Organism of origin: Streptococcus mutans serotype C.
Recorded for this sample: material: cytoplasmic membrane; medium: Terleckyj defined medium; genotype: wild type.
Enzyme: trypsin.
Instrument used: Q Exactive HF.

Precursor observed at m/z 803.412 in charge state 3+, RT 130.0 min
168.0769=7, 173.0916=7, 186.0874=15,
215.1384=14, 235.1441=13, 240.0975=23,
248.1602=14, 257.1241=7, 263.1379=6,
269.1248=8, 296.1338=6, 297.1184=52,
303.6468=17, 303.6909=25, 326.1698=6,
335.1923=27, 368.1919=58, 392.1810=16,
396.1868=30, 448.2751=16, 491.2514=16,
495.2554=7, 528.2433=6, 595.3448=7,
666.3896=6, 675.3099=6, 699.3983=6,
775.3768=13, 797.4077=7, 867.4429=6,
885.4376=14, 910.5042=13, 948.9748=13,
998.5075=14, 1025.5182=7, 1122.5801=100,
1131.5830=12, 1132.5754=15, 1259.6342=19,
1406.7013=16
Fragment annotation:
| m/z | ion |
|---|---|
| 248.16 | y2 |
| 335.19 | y3 |
| 448.28 | y4 |
| 595.34 | y5 |
| 666.39 | y6 |
| 797.41 | y7 |
| 910.50 | y8 |
| 1025.52 | y9 |
| 1122.58 | y10 |
| 1259.63 | y11 |
| 1406.70 | y12 |
| 867.44 | y15²⁺ |
| 948.97 | y16²⁺ |
| 998.51 | y17²⁺ |
| 186.09 | b2 |
| 257.12 | b3 |
| 1131.58 | b21²⁺ |
| 168.08 | b2-H2O |
| 240.10 | b3-NH3 |
| 296.13 | b4-H2O |
| 297.12 | b4-NH3 |
| 396.19 | b5-NH3 |
| 495.26 | b6-NH3 |
| 885.44 | b9-H2O |
| 1132.58 | b11-NH3 |
| 235.14 | int VY-CO |
| 263.14 | int VY |
| 326.17 | int PDI |
| 392.18 | int YLD |
| 491.25 | int VYLD |
| 528.24 | int PDIMA |
| 675.31 | int PDIMAF |
Possible peptides: {"QGAGVVYLDVFHPDIMAFLSTK": "confident"}
PTMs: none
Calculated monoisotopic mass: 2407.2246 Da
Bonds covered: 17 of 21
Residues the ladder does not order: Q1-G2, G4-V5, L8-V10